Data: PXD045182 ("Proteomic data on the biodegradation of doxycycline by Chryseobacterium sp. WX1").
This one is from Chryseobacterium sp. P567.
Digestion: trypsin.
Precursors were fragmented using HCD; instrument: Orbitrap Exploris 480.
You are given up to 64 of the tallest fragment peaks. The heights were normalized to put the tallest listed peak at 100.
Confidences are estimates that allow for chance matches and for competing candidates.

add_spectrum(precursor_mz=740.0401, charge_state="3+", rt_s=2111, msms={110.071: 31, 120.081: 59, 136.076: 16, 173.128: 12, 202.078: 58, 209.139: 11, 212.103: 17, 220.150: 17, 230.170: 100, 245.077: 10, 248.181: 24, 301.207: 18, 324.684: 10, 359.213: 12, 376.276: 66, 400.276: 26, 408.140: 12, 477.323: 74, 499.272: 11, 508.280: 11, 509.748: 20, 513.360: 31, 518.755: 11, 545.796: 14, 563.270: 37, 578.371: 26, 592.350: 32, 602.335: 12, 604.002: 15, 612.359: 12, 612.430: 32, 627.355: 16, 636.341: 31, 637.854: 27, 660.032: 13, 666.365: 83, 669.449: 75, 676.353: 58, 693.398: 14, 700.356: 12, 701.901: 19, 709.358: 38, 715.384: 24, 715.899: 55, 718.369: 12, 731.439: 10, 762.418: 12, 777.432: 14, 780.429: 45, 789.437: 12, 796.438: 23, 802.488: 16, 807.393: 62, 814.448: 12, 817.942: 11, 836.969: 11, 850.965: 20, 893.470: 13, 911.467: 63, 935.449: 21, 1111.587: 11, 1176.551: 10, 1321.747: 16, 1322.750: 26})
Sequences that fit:
  [+229.1629]-AM[+15.9949]DLMQTASLN[+0.9840]GFDTK[+229.1629]: confident
Formula: C89[13C]8H158N20[15N]2O32S2
Monoisotopic mass: 2217.1063 Da
Error: -3.5 ppm
Explained intensity: 38%
Measured neutral mass: 2217.098 Da
Labelled peaks:
y1	376.28
y2	477.32
y3	592.35
y5	796.44
y6	911.47
y8	1111.59
b1	301.21
b3	563.27
b4	676.35
b5	807.39
b6	935.45
b3-CH4SO	499.27
b4-CH4SO	612.36
b9-H2O	1176.55
immonium F	120.08
whole tag	230.17